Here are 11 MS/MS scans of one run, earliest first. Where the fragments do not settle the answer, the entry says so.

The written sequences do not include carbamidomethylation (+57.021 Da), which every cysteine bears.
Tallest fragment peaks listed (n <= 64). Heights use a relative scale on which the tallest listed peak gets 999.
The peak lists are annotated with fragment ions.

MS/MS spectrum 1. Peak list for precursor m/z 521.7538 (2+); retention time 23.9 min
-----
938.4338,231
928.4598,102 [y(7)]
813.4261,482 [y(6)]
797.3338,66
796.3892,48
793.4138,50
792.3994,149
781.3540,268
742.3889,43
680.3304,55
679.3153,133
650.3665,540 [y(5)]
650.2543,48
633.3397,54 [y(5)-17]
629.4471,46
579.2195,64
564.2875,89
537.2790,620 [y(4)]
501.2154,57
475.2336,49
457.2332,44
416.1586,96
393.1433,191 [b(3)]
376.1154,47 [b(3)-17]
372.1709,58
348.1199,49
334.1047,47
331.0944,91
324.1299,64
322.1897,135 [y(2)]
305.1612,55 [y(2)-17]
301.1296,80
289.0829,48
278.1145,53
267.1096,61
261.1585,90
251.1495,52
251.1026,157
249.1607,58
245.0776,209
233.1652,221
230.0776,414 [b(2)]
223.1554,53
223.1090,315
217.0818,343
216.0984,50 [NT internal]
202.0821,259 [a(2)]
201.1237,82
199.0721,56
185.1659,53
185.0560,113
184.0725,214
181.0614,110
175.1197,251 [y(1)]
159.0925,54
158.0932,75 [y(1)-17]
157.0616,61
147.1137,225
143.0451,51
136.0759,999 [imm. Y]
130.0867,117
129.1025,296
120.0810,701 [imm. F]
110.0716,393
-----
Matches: {"NDYINTFR": "99%"}
Monoisotopic mass: 1041.4880 Da; Cleavages seen: 6 of 7

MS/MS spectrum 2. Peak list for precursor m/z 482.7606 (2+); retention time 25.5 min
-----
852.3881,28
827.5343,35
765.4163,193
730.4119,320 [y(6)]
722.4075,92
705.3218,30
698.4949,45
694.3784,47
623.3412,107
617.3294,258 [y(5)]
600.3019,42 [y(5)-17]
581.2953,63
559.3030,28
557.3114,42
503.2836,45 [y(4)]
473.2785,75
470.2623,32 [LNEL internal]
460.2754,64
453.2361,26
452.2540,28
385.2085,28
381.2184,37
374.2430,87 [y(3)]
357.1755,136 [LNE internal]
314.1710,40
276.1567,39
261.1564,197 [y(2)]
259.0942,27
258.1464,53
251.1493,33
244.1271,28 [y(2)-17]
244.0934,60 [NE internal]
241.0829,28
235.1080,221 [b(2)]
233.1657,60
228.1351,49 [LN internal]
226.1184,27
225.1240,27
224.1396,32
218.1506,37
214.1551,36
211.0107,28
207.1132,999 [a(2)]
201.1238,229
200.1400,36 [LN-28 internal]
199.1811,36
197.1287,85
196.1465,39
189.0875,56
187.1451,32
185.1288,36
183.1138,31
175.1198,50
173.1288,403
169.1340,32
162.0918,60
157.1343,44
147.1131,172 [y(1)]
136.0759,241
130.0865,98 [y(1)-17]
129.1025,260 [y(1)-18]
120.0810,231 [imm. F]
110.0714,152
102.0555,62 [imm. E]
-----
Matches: {"SFLNELNK": "75%", "SFINELNK": "25%"}

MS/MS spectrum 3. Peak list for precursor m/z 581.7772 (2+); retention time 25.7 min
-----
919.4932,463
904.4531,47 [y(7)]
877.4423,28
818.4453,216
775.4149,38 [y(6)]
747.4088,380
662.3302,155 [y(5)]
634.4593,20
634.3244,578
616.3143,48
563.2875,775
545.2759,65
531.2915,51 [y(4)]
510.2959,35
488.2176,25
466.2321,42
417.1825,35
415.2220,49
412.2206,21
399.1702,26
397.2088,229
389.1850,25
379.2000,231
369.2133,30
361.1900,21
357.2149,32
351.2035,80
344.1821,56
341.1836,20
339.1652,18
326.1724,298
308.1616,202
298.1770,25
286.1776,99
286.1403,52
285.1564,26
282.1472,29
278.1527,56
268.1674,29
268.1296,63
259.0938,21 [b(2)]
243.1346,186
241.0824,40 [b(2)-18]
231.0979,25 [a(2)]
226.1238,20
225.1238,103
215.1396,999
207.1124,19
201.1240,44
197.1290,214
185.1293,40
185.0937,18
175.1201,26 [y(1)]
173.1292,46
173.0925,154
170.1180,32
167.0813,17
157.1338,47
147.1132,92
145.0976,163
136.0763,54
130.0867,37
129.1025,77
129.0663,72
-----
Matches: {"EEEIMNELR": "90%"}
Monoisotopic mass: 1161.5336 Da; Cleavages seen: 5 of 8
Likely interfering peptide: EITALAPSTMK, charge 2, m/z 581.32; its peaks: y(1) 147.1132, b(2) 243.1346, y(2) 278.1527, b(3) 344.1821, y(3) 379.2000, b(4) 415.2220, y(4) 466.2321, y(5) 563.2875, y(6) 634.3244, y(7) 747.4088, y(8) 818.4453, y(9) 919.4932

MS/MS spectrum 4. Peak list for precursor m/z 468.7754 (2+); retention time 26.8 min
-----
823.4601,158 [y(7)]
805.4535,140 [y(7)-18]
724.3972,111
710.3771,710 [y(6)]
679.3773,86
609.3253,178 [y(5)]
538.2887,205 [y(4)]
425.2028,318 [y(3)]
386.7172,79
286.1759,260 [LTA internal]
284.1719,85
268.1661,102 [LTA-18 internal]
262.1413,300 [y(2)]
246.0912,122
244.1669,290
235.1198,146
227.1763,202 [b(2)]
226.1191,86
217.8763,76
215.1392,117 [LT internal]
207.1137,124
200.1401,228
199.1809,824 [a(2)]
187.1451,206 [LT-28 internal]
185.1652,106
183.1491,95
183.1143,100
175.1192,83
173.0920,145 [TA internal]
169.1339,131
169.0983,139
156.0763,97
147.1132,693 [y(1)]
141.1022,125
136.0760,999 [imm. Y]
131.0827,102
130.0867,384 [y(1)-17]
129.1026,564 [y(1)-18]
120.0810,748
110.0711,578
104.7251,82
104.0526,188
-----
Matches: {"LLTALYDK": "99%"}
Monoisotopic mass: 935.5328 Da; Cleavages seen: 7 of 7

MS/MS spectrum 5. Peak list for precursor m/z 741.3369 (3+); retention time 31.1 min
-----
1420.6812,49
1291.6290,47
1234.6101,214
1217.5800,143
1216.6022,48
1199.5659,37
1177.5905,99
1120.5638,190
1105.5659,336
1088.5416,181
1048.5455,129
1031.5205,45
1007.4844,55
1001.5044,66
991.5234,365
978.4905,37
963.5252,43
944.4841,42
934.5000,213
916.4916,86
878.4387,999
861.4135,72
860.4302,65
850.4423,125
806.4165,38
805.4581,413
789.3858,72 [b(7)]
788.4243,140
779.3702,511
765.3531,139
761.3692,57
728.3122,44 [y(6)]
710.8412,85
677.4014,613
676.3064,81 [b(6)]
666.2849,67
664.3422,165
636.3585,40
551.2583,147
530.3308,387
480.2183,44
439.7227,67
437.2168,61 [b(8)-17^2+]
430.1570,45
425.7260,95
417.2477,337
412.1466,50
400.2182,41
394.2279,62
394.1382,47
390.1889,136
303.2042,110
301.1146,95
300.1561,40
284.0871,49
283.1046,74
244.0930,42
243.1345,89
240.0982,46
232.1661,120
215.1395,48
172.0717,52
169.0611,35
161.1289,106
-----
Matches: {"RAFDDAITEFDNVSEDSYK": "60%"}

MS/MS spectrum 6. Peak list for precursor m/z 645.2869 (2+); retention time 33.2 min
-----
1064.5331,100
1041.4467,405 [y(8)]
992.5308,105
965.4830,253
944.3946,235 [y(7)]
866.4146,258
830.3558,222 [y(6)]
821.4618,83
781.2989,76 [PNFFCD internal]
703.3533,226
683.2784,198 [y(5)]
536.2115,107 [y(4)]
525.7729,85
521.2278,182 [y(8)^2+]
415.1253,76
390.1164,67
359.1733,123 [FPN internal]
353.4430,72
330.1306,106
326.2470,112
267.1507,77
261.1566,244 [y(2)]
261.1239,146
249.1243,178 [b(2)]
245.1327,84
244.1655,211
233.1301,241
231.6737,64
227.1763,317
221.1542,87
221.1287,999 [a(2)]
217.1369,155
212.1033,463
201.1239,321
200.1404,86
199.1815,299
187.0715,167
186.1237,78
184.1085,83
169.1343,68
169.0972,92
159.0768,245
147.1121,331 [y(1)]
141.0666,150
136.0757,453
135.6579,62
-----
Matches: {"TFPNFFCDNK": "99%"}
Monoisotopic mass: 1288.5547 Da; Cleavages seen: 7 of 9

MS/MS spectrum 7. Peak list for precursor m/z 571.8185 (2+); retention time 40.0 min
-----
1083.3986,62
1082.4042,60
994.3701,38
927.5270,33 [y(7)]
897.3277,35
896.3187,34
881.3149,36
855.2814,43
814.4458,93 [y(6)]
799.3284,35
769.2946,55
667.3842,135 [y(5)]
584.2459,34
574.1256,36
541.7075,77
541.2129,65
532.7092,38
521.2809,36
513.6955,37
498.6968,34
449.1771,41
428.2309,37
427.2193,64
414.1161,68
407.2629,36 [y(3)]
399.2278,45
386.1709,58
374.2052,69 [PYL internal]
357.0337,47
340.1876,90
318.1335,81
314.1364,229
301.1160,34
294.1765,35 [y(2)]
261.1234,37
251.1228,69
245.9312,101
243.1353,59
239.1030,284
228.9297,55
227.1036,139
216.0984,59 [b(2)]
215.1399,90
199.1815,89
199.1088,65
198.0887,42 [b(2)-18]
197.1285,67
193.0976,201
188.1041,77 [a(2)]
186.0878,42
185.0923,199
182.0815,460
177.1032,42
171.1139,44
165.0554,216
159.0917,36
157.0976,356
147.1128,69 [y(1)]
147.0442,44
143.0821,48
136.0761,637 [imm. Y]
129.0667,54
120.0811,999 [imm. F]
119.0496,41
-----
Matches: {"NTLFPYLFK": "99%"}
Monoisotopic mass: 1141.6172 Da; Cleavages seen: 6 of 8

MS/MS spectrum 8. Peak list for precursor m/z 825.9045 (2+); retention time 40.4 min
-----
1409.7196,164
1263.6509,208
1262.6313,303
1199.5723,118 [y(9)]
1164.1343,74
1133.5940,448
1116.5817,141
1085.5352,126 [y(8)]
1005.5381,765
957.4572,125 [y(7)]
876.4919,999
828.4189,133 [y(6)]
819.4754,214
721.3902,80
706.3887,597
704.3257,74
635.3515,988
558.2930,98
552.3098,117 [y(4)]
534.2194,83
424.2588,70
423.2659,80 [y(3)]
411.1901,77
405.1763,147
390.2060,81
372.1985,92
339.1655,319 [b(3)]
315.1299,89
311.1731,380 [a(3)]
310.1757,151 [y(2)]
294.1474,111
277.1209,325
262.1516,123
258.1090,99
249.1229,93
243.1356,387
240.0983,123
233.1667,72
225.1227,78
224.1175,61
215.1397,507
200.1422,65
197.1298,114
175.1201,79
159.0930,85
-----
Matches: {"[Gln->pyro-Glu]-QNILNQEFEELYK": "98%"}
Monoisotopic mass: 1649.7937 Da; Cleavages seen: 8 of 12

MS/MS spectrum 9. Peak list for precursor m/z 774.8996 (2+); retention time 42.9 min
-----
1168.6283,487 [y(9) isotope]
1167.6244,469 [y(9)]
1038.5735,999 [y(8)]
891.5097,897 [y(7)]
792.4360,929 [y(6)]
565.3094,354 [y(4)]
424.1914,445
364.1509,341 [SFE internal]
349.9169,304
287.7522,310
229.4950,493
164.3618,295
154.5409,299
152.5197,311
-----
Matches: {"FSFEFVNIYLNR": "90%"}
Monoisotopic mass: 1547.7773 Da; Cleavages seen: 5 of 11

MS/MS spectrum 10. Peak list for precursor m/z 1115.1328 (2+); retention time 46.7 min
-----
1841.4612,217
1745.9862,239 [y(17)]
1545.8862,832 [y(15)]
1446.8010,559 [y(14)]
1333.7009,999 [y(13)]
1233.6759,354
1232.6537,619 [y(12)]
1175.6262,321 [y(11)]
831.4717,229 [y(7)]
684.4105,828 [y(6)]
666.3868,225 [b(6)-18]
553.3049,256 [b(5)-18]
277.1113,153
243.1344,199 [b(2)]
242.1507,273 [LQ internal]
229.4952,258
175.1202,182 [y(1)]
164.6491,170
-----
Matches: {"ELLQSIVITGGSSLFPGLIER": "99%"}
Monoisotopic mass: 2228.2416 Da; Cleavages seen: 10 of 20

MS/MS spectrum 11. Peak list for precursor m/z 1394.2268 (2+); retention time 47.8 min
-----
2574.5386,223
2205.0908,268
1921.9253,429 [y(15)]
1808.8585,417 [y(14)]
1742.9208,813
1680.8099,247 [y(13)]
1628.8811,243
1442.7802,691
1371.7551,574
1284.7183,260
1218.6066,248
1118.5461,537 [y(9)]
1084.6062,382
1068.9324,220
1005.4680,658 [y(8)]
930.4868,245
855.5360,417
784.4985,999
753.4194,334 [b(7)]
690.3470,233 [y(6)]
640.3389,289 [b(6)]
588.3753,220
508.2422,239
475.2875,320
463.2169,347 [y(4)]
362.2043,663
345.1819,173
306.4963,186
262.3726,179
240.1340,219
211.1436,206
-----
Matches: {"IDLSNPLLLQYNWVIWEQVSDNK": "90%"}
Monoisotopic mass: 2786.4279 Da; Cleavages seen: 9 of 22

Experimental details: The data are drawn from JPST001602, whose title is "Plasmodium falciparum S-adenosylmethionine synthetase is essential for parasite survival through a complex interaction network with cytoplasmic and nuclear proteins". Conditions of this sample: organism: Plasmodium falciparum; strain: NF54; extract: streptavidin pull-down of biotinylated proteins; method: nanoLC-MS/MS Orbitrap Exploris 480 DDA positive mode. Proteolysis: trypsin. Note that fragmentation was by HCD.